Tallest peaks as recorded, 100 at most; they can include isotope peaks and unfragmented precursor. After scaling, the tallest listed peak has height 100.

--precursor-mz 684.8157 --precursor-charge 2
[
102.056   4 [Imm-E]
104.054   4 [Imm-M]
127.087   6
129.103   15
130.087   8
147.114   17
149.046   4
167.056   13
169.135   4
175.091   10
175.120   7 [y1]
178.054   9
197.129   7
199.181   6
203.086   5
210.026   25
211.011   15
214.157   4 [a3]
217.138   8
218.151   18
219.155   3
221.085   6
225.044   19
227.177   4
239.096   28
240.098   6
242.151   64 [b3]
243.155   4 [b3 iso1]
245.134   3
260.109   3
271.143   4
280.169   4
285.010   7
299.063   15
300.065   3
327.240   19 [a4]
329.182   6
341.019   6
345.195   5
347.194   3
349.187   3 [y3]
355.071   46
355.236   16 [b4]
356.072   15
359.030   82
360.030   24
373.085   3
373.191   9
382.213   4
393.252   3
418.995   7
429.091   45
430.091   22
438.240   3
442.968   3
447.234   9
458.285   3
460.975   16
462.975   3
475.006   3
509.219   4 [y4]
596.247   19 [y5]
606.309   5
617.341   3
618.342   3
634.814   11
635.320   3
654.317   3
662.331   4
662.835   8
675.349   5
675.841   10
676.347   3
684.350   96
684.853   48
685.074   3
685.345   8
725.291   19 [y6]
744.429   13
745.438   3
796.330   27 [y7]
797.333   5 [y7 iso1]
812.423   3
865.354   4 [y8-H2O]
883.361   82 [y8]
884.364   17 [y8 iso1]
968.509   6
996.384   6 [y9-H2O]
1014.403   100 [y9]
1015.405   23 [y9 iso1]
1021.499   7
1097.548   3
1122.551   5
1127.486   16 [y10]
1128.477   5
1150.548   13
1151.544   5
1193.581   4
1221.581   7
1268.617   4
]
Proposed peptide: AGLIMSAESC[Carbamidomethyl]SSR - 99%
Mods: carbamidomethylation on C10
Formula: C53H93N17O21S2
Bonds covered: 9 of 12

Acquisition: The sample was digested using trypsin. MS used: Q Exactive.